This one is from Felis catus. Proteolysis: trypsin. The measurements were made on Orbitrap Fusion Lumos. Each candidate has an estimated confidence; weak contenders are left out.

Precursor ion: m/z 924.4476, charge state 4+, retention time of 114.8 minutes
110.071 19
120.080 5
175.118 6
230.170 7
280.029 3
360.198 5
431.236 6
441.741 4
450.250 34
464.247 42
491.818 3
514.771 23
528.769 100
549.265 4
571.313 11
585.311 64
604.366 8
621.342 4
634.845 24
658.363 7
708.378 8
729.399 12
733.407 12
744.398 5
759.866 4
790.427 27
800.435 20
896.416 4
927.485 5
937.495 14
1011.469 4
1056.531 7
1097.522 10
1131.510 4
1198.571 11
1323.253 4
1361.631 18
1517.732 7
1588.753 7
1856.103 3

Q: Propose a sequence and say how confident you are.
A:
* [+229.1629]-VFQEGHELVFASTTESDAGVYTC[+57.0215]HAANLAGQR - 99%

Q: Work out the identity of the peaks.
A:
m/z 110.071: H immonium
m/z 120.080: F immonium
m/z 175.118: y1
m/z 230.170: cleaved tag
m/z 360.198: y3
m/z 431.236: y4
m/z 464.247: b6++
m/z 528.769: b7++
m/z 549.265: y10++
m/z 585.311: b8++
m/z 604.366: b3
m/z 634.845: b9++
m/z 658.363: y6
m/z 708.378: b10++
m/z 729.399: y7
m/z 733.407: b4
m/z 790.427: b5
m/z 800.435: y8
m/z 927.485: b6
m/z 937.495: y9
m/z 1056.531: b7
m/z 1097.522: y10
m/z 1131.510: y22-H2O++
m/z 1198.571: y11
m/z 1361.631: y12
m/z 1517.732: y14
m/z 1588.753: y15

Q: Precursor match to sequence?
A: m/z calculated: 924.4494. Resulting error: -1.9 ppm.